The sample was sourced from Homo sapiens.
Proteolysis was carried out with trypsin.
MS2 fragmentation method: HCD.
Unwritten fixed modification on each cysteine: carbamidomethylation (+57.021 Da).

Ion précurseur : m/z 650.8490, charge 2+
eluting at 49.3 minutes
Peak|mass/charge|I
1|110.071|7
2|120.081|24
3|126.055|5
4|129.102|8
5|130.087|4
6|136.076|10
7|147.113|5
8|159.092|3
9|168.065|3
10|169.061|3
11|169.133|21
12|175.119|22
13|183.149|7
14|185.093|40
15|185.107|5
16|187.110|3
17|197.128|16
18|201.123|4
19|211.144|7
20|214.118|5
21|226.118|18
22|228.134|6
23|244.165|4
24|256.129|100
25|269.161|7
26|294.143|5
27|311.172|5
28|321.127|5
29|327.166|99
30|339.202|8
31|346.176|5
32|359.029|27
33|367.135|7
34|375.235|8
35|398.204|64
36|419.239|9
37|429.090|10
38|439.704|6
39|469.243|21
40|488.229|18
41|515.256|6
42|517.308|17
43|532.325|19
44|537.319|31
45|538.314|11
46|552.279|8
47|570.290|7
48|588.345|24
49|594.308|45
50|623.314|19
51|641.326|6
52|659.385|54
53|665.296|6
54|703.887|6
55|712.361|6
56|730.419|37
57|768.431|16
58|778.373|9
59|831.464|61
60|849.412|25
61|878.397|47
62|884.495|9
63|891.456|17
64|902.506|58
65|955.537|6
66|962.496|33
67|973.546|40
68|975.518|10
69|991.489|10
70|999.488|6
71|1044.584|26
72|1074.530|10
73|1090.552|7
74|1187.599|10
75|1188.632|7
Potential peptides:
  [+43.0058]-AAAAAATAAAAASIR	probable, 90%
Modified residues: carbamylation on the N-terminus; Elemental formula: C53H93N19O19; Calculated mass: 1299.6895 Da; Error: -4.7 ppm; From protein: Sec1 family domain-containing protein 1 (SCFD1, Q8WVM8); Taxon: Homo sapiens; Measured neutral mass: 1299.683 Da; Order not shown by the fragments: A1-A3, S13-I14
Peak assignments: 175.12 y1, 375.24 y3, 517.31 y5, 588.35 y6, 659.39 y7, 730.42 y8, 831.46 y9, 902.51 y10, 973.55 y11, 1044.58 y12, 884.50 y10-H2O, 955.54 y11-H2O, 214.12 int AAA